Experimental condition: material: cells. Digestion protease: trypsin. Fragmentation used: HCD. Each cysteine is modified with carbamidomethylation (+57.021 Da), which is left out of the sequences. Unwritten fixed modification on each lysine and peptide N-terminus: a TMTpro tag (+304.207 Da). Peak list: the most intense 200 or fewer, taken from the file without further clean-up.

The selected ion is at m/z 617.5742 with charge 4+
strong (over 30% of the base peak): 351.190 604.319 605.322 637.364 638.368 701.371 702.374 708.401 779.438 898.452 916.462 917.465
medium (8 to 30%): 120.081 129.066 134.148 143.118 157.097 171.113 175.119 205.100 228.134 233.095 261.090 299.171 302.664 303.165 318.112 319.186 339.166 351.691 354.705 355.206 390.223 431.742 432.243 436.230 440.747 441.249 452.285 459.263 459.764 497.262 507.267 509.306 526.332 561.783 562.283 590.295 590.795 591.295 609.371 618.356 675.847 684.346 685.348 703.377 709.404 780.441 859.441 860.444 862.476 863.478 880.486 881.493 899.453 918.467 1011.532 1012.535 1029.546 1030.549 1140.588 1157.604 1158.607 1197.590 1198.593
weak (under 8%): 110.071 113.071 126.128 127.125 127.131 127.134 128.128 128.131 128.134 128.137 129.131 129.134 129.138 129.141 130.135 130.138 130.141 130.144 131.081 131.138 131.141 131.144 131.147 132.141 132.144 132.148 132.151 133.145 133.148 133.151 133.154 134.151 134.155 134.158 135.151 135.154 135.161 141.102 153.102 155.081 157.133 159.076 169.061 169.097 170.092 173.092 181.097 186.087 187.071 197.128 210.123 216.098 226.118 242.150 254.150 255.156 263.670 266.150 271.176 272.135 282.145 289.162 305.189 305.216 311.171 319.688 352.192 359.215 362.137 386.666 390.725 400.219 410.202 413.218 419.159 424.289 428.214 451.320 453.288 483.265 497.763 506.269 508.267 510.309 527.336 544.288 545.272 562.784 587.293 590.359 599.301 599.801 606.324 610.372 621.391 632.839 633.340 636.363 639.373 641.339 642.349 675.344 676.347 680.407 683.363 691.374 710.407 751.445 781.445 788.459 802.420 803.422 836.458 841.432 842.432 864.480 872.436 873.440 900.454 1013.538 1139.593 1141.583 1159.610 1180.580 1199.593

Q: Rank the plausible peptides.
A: FGQAATMEGIGAIGGTPPAFNR (almost certain, 99%)

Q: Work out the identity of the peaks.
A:
* 175.12 = y(1)
* 289.16 = y(2)
* 436.23 = y(3)
* 507.27 = y(4)
* 604.32 = y(5)
* 302.66 = y(5)^2+
* 701.37 = y(6)
* 351.19 = y(6)^2+
* 802.42 = y(7)
* 859.44 = y(8)
* 916.46 = y(9)
* 1029.55 = y(10)
* 1157.60 = y(12)
* 452.29 = b(1)
* 509.31 = b(2)
* 637.36 = b(3)
* 708.40 = b(4)
* 779.44 = b(5)
* 880.49 = b(6)
* 1011.53 = b(7)
* 1197.59 = b(9)
* 272.14 = y(2)-NH3
* 587.29 = y(5)-NH3
* 684.35 = y(6)-NH3
* 841.43 = y(8)-H2O
* 898.45 = y(9)-H2O
* 506.27 = y(10)-H2O^2+
* 1139.59 = y(12)-H2O
* 691.37 = b(4)-NH3
* 862.48 = b(6)-H2O
* 424.29 = a(1)
* 609.37 = a(3)
* 680.41 = a(4)
* 751.45 = a(5)
* 129.07 = internal GA
* 131.08 = internal GT-CO
* 141.10 = internal PA-CO
* 143.12 = internal GI-CO
* 155.08 = internal AT-H2O
* 159.08 = internal GT
* 169.06 = internal EG-H2O
* 169.10 = internal PA
* 171.11 = internal GI
* 173.09 = internal AT
* 186.09 = internal GQ
* 187.07 = internal EG
* 205.10 = internal TM-CO
* 216.10 = internal GGT
* 228.13 = internal GIG
* 233.10 = internal TM
* 242.15 = internal IGA
* 261.09 = internal ME
* 266.15 = internal PPA
* 299.17 = internal GIGA
* 318.11 = internal MEG
* 362.14 = internal TME
* 413.22 = internal PPAF
* 419.16 = internal TMEG
* 120.08 = F immonium
* 305.22 = tag ion
* 126.13 = reporter
* 127.13 = reporter
* 127.13 = reporter
* 127.13 = reporter
* 128.13 = reporter
* 128.13 = reporter
* 128.13 = reporter
* 128.14 = reporter
* 129.13 = reporter
* 129.13 = reporter
* 129.14 = reporter
* 129.14 = reporter
* 130.14 = reporter
* 130.14 = reporter
* 130.14 = reporter
* 130.14 = reporter
* 131.14 = reporter
* 131.14 = reporter
* 131.14 = reporter
* 131.15 = reporter
* 132.14 = reporter
* 132.14 = reporter
* 132.15 = reporter
* 132.15 = reporter
* 133.15 = reporter
* 133.15 = reporter
* 133.15 = reporter
* 133.15 = reporter
* 134.15 = reporter
* 134.15 = reporter
* 134.16 = reporter
* 134.16 = reporter
* 135.15 = reporter
* 135.15 = reporter
* 135.16 = reporter
* 303.17 = y(5)^2+ 13C
* 351.69 = y(6)^2+ 13C
* 352.19 = y(6)^2+ 13C2
* 453.29 = b(1) 13C
* 508.27 = y(4) 13C
* 510.31 = b(2) 13C
* 605.32 = y(5) 13C
* 606.32 = y(5) 13C2
* 610.37 = a(3) 13C
* 638.37 = b(3) 13C
* 639.37 = b(3) 13C2
* 685.35 = y(6)-NH3 13C
* 702.37 = y(6) 13C
* 703.38 = y(6) 13C2
* 709.40 = b(4) 13C
* 710.41 = b(4) 13C2
* 780.44 = b(5) 13C
* 781.45 = b(5) 13C2
* 803.42 = y(7) 13C
* 842.43 = y(8)-H2O 13C
* 860.44 = y(8) 13C
* 863.48 = b(6)-H2O 13C
* 864.48 = b(6)-H2O 13C2
* 881.49 = b(6) 13C
* 899.45 = y(9)-H2O 13C
* 900.45 = y(9)-H2O 13C2
* 917.47 = y(9) 13C
* 918.47 = y(9) 13C2
* 1012.54 = b(7) 13C
* 1013.54 = b(7) 13C2
* 1030.55 = y(10) 13C
* 1158.61 = y(12) 13C
* 1159.61 = y(12) 13C2
* 1198.59 = b(9) 13C
* 1199.59 = b(9) 13C2

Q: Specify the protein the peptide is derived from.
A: Non-POU domain-containing octamer-binding protein (NONO, Q15233), residues 435 to 456.

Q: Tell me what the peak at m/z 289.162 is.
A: The ion y(2) gives the peak at m/z 289.162; it corresponds to the last 2 residues (NR), charge 1+.

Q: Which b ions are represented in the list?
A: b1, b2, b3, b4, b5, b6, b7 and b9.